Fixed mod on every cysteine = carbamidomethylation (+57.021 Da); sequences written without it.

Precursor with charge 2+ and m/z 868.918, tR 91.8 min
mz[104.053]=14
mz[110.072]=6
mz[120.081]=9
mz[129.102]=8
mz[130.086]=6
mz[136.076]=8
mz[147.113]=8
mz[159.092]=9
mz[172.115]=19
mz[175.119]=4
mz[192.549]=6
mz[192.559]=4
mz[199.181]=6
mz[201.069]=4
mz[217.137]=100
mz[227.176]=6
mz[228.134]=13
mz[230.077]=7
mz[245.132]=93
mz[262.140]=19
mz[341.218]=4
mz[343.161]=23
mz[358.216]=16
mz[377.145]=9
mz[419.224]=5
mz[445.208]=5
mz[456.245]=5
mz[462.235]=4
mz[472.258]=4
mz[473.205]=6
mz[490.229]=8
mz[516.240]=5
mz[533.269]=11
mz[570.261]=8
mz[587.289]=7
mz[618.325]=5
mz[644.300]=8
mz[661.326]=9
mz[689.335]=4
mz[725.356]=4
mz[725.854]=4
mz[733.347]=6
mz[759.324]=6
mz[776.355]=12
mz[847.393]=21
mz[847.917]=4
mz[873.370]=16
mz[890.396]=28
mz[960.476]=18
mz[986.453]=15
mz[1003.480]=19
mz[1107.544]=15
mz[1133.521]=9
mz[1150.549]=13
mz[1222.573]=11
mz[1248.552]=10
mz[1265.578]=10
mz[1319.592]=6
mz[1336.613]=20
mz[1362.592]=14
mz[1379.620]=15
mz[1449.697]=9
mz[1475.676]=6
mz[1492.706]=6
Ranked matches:
- MLLNDFLNDQN(deam)RDK, probability 0.98
Modifications: deamidation on N11; Elemental formula: C73H117N21O26S; Calculated mass: 1735.8199 Da; Explained intensity: 74%; Protein's organism: Homo sapiens; Measured neutral mass: 1735.821 Da; Stretches of unproven order: M1-L2
Explained peaks:
104.053: immonium M
120.081: immonium F
129.102: y1-H2O
130.086: y1-NH3
147.113: y1
199.181: int LL-CO
217.137: a2
227.176: int LL
228.134: int LN
230.077: int ND
245.132: b2
262.140: y2
341.218: int LLN
343.161: int LND
358.216: b3
377.145: int NDF
456.245: int LLND
472.258: b4
490.229: int LNDF
516.240: y4-NH3
533.269: y4
570.261: b5-NH3
587.289: b5
644.300: y5-NH3
661.326: y5
759.324: y6-NH3
776.355: y6
873.370: y7-NH3
890.396: y7
986.453: y8-NH3
1003.480: y8
1133.521: y9-NH3
1150.549: y9
1248.552: y10-NH3
1265.578: y10
1319.592: b11
1362.592: y11-NH3
1379.620: y11
1492.706: y12

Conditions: The sample was sourced from Homo sapiens. Conditions of this sample: material: saliva; clinical group: healthy; fraction: 4. Proteins were subjected to digestion with trypsin. The peptide ions were fragmented by HCD.